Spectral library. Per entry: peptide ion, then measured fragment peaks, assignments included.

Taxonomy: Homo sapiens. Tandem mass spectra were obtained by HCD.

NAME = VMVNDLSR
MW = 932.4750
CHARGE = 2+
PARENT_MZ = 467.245
Peak m/z,RelativeIntensity,ion
110.072,0.02,
110.097,0.03,
119.082,0.01,
120.081,0.05,
129.102,0.02,
136.076,0.03,
138.092,0.02,
147.113,0.01,
155.118,0.48,
158.102,0.02,
166.086,0.01,
175.119,0.06,y1
183.113,0.01,
195.089,0.01,
203.121,0.63,a2
205.116,0.02,
214.090,0.02,
214.119,0.02,int(VN)
221.129,0.07,
230.078,0.02,int(ND)
231.116,0.29,b2
244.165,0.04,
245.124,0.02,y2-NH3
249.123,0.02,
253.118,0.03,
258.145,0.01,
262.151,0.05,y2
266.124,0.01,
281.113,0.02,
291.167,0.01,
294.155,0.01,
328.179,0.01,
329.146,0.04,int(VND)
343.159,0.01,int(NDL)
358.208,0.02,y3-NH3
359.204,0.01,
362.204,0.01,
364.940,0.03,
365.193,0.01,
375.236,0.21,y3
397.209,0.01,
417.710,0.01,y7(2+)
422.927,0.03,
453.737,0.02,
454.983,0.01,
459.230,0.01,
473.236,0.01,y4-NH3
490.262,0.11,y4
499.266,0.01,
556.286,0.05,
586.296,0.01,y5-H2O
587.279,0.06,y5-NH3
599.355,0.02,
604.306,0.47,y5
615.275,0.02,
649.328,0.01,
655.353,0.07,
673.360,0.02,
685.367,0.02,y6-H2O
686.351,0.05,y6-NH3
703.374,1.00,y6
714.346,0.01,
752.356,0.01,
754.373,0.03,
817.385,0.02,y7-NH3
834.414,0.27,y7
How sure: almost certain, 99%

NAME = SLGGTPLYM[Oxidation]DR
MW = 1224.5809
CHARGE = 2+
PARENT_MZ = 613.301
Peak m/z,RelativeIntensity,ion
101.072,0.02,
110.072,0.06,
120.082,0.02,
128.108,0.02,
129.103,0.09,
130.087,0.03,
136.076,0.06,imm. Y
143.118,0.01,int(LG-CO)
145.098,0.08,
147.114,0.03,
156.078,0.03,
157.098,0.02,
158.094,0.01,y1-NH3
159.077,0.02,int(GT)
170.093,0.04,
171.077,0.01,
171.114,0.02,int(LG)
173.092,0.03,
173.129,1.00,a2
175.120,0.15,y1
181.098,0.02,
183.114,0.02,b2-H2O
183.150,0.06,int(PL-CO)
185.130,0.01,
186.088,0.02,
198.088,0.03,int(GGT-H2O)
199.182,0.02,
201.124,0.20,b2
211.145,0.05,int(PL)
213.125,0.01,
216.099,0.07,int(GGT)
223.109,0.01,
228.136,0.02,int(LGG)
229.156,0.05,
230.151,0.01,a3
240.135,0.02,b3-H2O
248.161,0.04,
252.110,0.01,
257.126,0.02,
257.151,0.03,
258.146,0.03,b3
267.110,0.03,
284.163,0.02,
285.121,0.03,
290.148,0.03,y2
294.183,0.01,
297.157,0.02,b4-H2O
315.168,0.01,b4
316.126,0.01,
325.188,0.01,
331.151,0.02,
352.200,0.01,
353.184,0.02,
356.158,0.01,
363.168,0.02,
370.210,0.03,
371.196,0.01,
373.184,0.02,y3-CH4SO
373.697,0.03,y6-CH4SO(2+)
374.209,0.02,int(PLY)
379.210,0.01,
380.196,0.02,
388.221,0.02,
398.205,0.04,b5-H2O
405.696,0.16,y6(2+)
415.175,0.02,
415.216,0.02,
426.237,0.01,
437.182,0.02,y3
443.727,0.01,
447.216,0.03,y7-H2O(2+)
475.726,0.03,y8-H2O(2+)
489.248,0.01,
493.206,0.01,
519.223,0.02,
528.259,0.01,
536.249,0.09,y4-CH4SO
589.299,0.01,
600.248,0.13,y4
649.334,0.06,y5-CH4SO
713.333,0.07,y5
719.370,0.01,
720.376,0.01,
729.360,0.03,
746.388,0.67,y6-CH4SO
793.361,0.02,y6-NH3
803.410,0.02,
810.387,0.40,y6
847.438,0.03,y7-CH4SO
904.458,0.07,y8-CH4SO
911.434,0.02,y7
917.456,0.01,
934.458,0.02,
943.469,0.10,
944.451,0.01,
961.479,0.49,y9-CH4SO
968.453,0.03,y8
976.451,0.01,
1007.467,0.04,y9-H2O
1025.478,0.15,y9
How sure: almost certain, 99%